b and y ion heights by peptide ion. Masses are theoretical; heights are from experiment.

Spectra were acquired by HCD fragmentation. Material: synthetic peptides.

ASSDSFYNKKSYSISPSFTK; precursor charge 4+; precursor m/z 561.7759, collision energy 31
147.11 30 y1
159.08 41 b2
248.16 14 y2
290.16 38 y5 2+
333.68 16 y6 2+
361.14 3 b4
395.23 11 y3
482.26 19 y4
550.62 4 y14 3+
579.31 100 y5
588.28 5 b16 3+
599.65 4 y15 3+
628.66 18 y16 3+
666.35 71 y6
667.00 15 y17 3+
696.01 77 y18 3+
725.02 50 y19 3+
743.90 15 y13 2+
779.43 17 y7
825.43 21 y14 2+
866.46 20 y8
898.96 8 y15 2+
942.48 8 y16 2+
999.99 5 y17 2+
1029.53 8 y9
1116.56 6 y10

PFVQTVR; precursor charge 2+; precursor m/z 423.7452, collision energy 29
175.12 11 y1
245.13 39 b2
274.19 2 y2
301.68 1 y5 2+
344.20 5 b3
375.24 9 y3
472.26 1 b4
503.29 40 y4
573.30 1 b5
602.36 100 y5
749.43 86 y6

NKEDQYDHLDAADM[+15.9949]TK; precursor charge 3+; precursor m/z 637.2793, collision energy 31
147.11 16 y1
243.15 21 b2
248.16 16 y2
372.19 21 b3
395.20 19 y3
487.21 13 b4
509.24 23 y9 2+
510.22 11 y4
515.71 39 b8 2+
566.75 7 y10 2+
572.26 11 b9 2+
581.26 44 y5
615.27 5 b5
629.77 13 b10 2+
648.28 11 y11 2+
652.30 30 y6
665.29 6 b11 2+
700.81 5 b12 2+
712.31 14 y12 2+
758.32 15 b13 2+
767.32 73 y7
769.83 49 y13 2+
778.34 2 b6
831.84 2 b14 2+
834.35 100 y14 2+
880.41 41 y8
893.36 29 b7
1017.47 12 y9
1030.42 11 b8
1132.49 6 y10
1295.56 2 y11

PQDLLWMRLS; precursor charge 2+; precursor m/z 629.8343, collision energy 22
106.05 1 y1
219.13 5 y2
226.12 64 b2
341.15 39 b3
375.24 24 y3
454.23 43 b4
506.28 41 y4
520.77 45 b8 2+
567.31 53 b5
577.31 100 b9 2+
581.31 12 y9 2+
692.35 97 y5
753.39 21 b6
805.44 48 y6
884.43 10 b7
918.52 20 y7
1033.55 88 y8
1040.53 4 b8
1161.61 17 y9

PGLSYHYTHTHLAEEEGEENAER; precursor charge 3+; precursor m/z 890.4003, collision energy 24
155.08 27 b2
175.12 15 y1
268.17 13 b3
489.24 11 y4
518.26 15 b5
618.28 13 y5
647.80 79 b11 2+
655.32 24 b6
704.34 100 b12 2+
739.86 63 b13 2+
756.83 43 y13 2+
804.38 79 b14 2+
807.36 39 y14 2+
818.38 22 b7
868.90 49 b15 2+
919.43 22 b8
926.41 28 y16 2+
933.43 93 b16 2+
961.94 18 b17 2+
1007.94 47 y17 2+
1026.46 17 b18 2+
1056.49 15 b9
1062.43 35 y9
1076.47 68 y18 2+
1090.98 17 b19 2+
1158.00 24 y19 2+
1191.48 34 y10
1201.52 40 y20 2+
1248.04 19 b22 2+
1262.51 95 y11
1375.60 47 y12

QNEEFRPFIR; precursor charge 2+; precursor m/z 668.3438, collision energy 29
175.12 100 y1
418.25 38 y6 2+
482.77 20 y7 2+
532.32 44 y4
604.31 5 y9 2+
804.36 13 b6
1048.48 5 b8

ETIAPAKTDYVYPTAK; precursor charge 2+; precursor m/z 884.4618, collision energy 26
147.11 11 y1
344.18 22 b3
415.22 36 b4
416.25 85 y4
579.31 17 y5
677.36 96 y12 2+
712.87 65 y13 2+
769.42 16 y14 2+
819.94 10 y15 2+
1352.67 16 b12
1353.70 100 y12

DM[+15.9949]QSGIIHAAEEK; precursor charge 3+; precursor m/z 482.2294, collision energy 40
147.11 100 y1
263.07 28 b2
276.16 44 y2
342.67 42 y6 2+
391.13 4 b3
399.21 26 y7 2+
405.20 11 y3
476.24 33 y4
484.26 18 y9 2+
527.78 22 y10 2+
547.27 75 y5
585.27 3 b11 2+
684.33 58 y6
797.42 22 y7
967.52 4 y9
1054.55 3 y10

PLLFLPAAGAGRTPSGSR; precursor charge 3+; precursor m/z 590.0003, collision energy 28
175.12 1 y1
211.14 29 b2
324.23 15 b3
471.30 10 b4
473.25 1 y10 2+
503.26 1 y5
508.77 1 y11 2+
544.28 1 y12 2+
584.38 5 b5
592.81 94 y13 2+
604.30 1 y6
649.35 33 y14 2+
722.89 70 y15 2+
753.92 1 b16 2+
779.43 100 y16 2+
835.97 21 y17 2+
1184.61 1 y13

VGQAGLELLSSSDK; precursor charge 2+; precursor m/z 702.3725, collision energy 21
147.11 6 y1
157.10 5 b2
262.14 5 y2
285.16 53 b3
349.17 22 y3
356.19 51 b4
413.21 13 b5
436.20 47 y4
523.24 47 y5
526.30 26 b6
624.33 53 y12 2+
636.32 33 y6
652.84 36 y13 2+
655.34 17 b7
749.40 34 y7
768.43 17 b8
878.45 62 y8
881.51 23 b9
968.54 24 b10
991.53 28 y9
1048.55 100 y10
1055.57 9 b11
1119.59 65 y11
1142.61 2 b12
1247.65 3 y12
1257.63 6 b13
1304.67 8 y13

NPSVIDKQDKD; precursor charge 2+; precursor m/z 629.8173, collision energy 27
212.10 25 b2
262.14 16 y2
299.14 8 b3
377.17 8 y3
398.20 13 b4
431.22 3 y7 2+
499.25 1 b9 2+
505.23 7 y4
511.29 7 b5
524.27 39 y9 2+
563.30 35 b10 2+
572.80 100 y10 2+
626.31 13 b6
633.32 25 y5
748.35 21 y6
754.41 3 b7
861.43 58 y7
882.47 5 b8
960.50 24 y8
997.49 14 b9
1047.53 23 y9
1144.58 2 y10

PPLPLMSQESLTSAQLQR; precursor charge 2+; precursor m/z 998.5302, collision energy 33
175.12 45 y1
195.11 42 b2
303.18 12 y2
308.20 100 b3
405.25 20 b4
416.26 11 y3
518.33 26 b5
544.32 11 y4
615.36 9 y5
649.37 17 b6
702.39 23 y6
803.44 24 y7
844.94 36 y15 2+
916.52 11 y8
993.51 14 b9
1003.55 39 y9
1132.60 37 y10
1260.65 15 y11
1347.69 59 y12
1478.73 31 y13
1591.81 16 y14
1688.86 69 y15

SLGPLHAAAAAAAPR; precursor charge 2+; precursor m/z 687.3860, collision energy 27
175.12 5 y1
201.12 2 b2
258.14 2 b3
272.17 7 y2
343.21 5 y3
414.25 6 y4
453.75 26 y10 2+
468.28 5 b5
485.28 6 y5
556.32 10 y6
558.82 33 y12 2+
587.33 100 y13 2+
605.34 24 b6
627.36 14 y7
643.87 9 y14 2+
676.38 17 b7
698.39 43 y8
747.41 6 b8
769.43 59 y9
818.45 7 b9
889.49 2 b10
906.49 33 y10
1019.57 5 y11
1031.56 4 b12
1102.60 8 b13
1173.65 7 y13

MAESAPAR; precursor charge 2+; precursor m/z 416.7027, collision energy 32
175.12 69 y1
203.08 55 b2
343.21 47 y3
501.28 90 y5
630.32 100 y6
701.36 91 y7